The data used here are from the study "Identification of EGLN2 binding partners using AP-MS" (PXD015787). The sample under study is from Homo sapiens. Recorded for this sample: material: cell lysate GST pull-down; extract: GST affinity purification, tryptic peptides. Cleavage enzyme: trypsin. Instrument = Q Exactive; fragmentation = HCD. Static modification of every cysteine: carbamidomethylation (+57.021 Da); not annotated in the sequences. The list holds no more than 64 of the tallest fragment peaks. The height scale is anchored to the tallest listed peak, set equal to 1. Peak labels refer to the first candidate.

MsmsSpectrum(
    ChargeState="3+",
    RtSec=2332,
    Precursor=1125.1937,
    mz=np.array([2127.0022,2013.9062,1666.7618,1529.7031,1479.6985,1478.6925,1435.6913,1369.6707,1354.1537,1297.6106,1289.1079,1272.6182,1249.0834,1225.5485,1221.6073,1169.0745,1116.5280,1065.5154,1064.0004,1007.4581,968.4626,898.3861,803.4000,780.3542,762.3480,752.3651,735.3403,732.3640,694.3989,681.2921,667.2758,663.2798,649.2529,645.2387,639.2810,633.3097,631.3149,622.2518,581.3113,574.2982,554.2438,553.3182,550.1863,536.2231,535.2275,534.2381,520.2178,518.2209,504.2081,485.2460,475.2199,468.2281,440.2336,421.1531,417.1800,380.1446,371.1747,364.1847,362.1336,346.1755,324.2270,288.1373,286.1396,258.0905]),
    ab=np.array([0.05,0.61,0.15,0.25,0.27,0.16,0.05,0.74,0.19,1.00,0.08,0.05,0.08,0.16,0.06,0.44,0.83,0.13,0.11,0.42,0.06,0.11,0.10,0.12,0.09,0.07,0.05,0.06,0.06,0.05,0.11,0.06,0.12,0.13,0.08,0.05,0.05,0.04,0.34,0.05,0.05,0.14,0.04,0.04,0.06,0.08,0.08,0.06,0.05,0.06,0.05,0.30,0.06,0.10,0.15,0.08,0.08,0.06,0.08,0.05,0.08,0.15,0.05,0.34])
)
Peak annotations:
574.2982: y6
732.3640: y8
803.4000: y9
1116.5280: y12
1272.6182: y14
1369.6707: y15
1529.7031: y16
1666.7618: y17
2013.9062: y20
1007.4581: y20++
2127.0022: y21
1064.0004: y21++
1169.0745: y23++
1249.0834: y24++
1297.6106: y25++
1354.1537: y26++
1435.6913: y27++
288.1373: b3
417.1800: b4
504.2081: b5
667.2758: b6
780.3542: b7
1289.1079: y25-NH3++
762.3480: b7-H2O
639.2810: a6
752.3651: a7
258.0905: internal PC
286.1396: internal GVE
324.2270: internal PLL
346.1755: internal SYL-H2O
362.1336: internal ESY-H2O
364.1847: internal SYL
371.1747: internal LPC
380.1446: internal ESY
468.2281: internal LPCP
534.2381: internal YLPC
581.3113: internal PCPLL
Putative IDs:
1. MGVESYLPCPLLPSYHCPGVPSEASAGSGTPR: 99%
Mods: only the fixed ones
Calculated monoisotopic mass: 3372.5577 Da
Intensity explained: 77%
Bond coverage: 17 of 31
From protein: Prolyl hydroxylase EGLN2 (EGLN2, Q96KS0)
Species: Homo sapiens
Order taken from the database: M1-V3, P10-L11, P13-Y15, G19-V20, P21-E23, S25-A26, G27-R32